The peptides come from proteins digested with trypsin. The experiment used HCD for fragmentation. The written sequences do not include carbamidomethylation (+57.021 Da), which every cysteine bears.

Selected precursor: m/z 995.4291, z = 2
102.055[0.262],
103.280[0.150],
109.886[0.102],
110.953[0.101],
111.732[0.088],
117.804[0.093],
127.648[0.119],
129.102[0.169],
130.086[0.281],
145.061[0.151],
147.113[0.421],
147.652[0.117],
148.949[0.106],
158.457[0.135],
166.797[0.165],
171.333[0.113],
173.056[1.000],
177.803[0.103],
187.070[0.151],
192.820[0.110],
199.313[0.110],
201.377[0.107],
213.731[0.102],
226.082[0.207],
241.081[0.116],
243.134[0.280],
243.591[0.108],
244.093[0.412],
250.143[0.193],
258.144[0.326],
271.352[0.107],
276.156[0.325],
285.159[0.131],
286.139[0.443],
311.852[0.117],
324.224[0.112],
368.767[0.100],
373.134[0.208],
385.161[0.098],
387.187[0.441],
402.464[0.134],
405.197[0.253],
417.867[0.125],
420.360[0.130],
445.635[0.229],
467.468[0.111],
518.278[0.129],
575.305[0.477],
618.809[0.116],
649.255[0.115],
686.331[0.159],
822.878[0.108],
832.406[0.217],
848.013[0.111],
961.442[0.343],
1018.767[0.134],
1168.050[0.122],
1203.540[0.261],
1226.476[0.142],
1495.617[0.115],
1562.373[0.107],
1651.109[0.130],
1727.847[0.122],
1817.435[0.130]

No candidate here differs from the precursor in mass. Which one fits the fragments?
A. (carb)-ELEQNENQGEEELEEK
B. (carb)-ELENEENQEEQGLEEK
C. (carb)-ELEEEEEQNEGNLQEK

B, (carb)-ELENEENQEEQGLEEK. Matched b and y ions by option: 6 for A, 10 for B and 4 for C.

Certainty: 99%
Peak assignments:
- immonium E, 102.06
- y_1-H2O, 129.10
- y_1-NH3, 130.09
- a_1, 145.06
- y_1, 147.11
- b_1, 173.06
- int(EN-H2O), 226.08
- int(LE), 243.13
- int(EN), 244.09
- a_2, 258.14
- y_2, 276.16
- b_2, 286.14
- int(ENE), 373.13
- a_3, 387.19
- y_3, 405.20
- y_4, 518.28
- y_5, 575.31
- y_6-NH3, 686.33
- y_7, 832.41
- y_8, 961.44
- y_10, 1203.54